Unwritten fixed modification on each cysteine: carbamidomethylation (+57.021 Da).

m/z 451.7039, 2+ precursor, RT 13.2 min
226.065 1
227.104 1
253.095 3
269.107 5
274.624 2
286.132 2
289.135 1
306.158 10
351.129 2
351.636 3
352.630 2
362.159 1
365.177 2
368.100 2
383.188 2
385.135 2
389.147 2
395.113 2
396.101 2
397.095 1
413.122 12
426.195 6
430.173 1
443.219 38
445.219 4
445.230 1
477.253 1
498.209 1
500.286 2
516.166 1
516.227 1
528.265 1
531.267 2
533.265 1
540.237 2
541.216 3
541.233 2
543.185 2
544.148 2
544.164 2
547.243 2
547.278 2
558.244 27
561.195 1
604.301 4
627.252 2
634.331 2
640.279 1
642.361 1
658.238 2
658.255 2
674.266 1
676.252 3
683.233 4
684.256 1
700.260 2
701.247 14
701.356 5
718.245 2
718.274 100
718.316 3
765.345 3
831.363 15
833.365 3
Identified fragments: int(DH) at 253.095; int(HM) at 269.107; y2-NH3 at 289.135; y2 at 306.158; y5-NH3^2 at 351.129; int(ICD) at 389.147; int(CDH) at 413.122; y3-NH3 at 426.195; y3 at 443.219; y4-H2O at 540.237; y4-NH3 at 541.216; int(CDHM) at 544.164; y4 at 558.244; y5-H2O at 700.260; y5-NH3 at 701.247; y5 at 718.274; y6 at 831.363
Potential peptides:
#1 AICDHMR (99%)
Modified residues: only the fixed ones | Formula: C35H59N13O11S2 | Theoretical neutral mass: 901.3898 Da | Cleavages seen: 5 of 6 | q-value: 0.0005 | Observed mass: 901.393 Da | Residues the ladder does not order: M6-R7

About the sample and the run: The sample: extract: PBS wash with protease inhibitors. Proteolytic enzyme: trypsin. Instrument = timsTOF Pro.